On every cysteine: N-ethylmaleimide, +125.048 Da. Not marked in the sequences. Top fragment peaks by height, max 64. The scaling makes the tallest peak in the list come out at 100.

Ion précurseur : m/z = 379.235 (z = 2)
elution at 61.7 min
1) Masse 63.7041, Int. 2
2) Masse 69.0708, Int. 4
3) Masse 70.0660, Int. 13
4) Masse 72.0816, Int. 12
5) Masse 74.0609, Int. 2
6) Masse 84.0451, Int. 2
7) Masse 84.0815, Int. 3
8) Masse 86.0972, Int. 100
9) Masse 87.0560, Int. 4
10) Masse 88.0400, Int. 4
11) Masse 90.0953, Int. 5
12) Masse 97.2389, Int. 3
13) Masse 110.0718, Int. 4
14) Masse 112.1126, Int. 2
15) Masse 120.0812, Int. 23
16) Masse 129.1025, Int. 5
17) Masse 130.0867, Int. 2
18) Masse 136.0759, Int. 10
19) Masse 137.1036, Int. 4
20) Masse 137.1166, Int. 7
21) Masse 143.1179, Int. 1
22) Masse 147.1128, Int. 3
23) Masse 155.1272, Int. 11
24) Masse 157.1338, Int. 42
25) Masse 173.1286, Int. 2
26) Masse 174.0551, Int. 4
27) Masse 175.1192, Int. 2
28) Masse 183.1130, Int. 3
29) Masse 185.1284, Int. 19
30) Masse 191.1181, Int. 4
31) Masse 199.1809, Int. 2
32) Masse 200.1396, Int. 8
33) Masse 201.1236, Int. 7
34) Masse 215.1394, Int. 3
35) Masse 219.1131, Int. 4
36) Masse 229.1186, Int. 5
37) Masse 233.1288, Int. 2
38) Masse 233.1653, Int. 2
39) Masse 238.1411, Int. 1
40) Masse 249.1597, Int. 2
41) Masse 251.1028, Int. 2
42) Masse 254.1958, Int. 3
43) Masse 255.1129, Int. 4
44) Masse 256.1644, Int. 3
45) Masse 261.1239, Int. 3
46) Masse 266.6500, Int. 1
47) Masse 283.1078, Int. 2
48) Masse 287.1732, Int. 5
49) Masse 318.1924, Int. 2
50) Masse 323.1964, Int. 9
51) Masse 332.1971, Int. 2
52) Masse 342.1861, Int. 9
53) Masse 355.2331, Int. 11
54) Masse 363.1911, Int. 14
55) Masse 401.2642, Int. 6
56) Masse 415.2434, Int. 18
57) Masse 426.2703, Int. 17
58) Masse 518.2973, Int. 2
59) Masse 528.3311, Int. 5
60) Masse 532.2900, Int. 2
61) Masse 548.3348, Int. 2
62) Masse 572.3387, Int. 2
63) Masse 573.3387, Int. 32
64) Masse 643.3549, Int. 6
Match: ALFAVAR[Label:13C(6)15N(4)] (prob. 95%)
Modified residues: a heavy SILAC label on R7; Theoretical neutral mass: 756.4522 Da; Intensity explained: 55%; Bond coverage: 5 of 6; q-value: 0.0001; Organism: Drosophila melanogaster; Precursor neutral mass: 756.455 Da
Assignments:
86.0972: immonium L/I
157.1338: a(2)+
573.3387: b(6)+
120.0812: immonium F
185.1284: b(2)+
426.2703: y(4)+
72.0816: immonium V
355.2331: y(3)+
287.1732: y(5)++
191.1181: internal-FA-CO
219.1131: internal-FA
256.1644: y(2)+
332.1971: b(3)+

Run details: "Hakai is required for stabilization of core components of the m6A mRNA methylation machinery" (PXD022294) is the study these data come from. Organism of origin: Drosophila melanogaster. Sample conditions: strain: S2R+; material: cells; silac mix: Hakai knockdown (heavy) vs lacZ control knockdown (light), forward. Proteins were cut into peptides with trypsin. Instrument: Q Exactive Plus; fragmentation: HCD.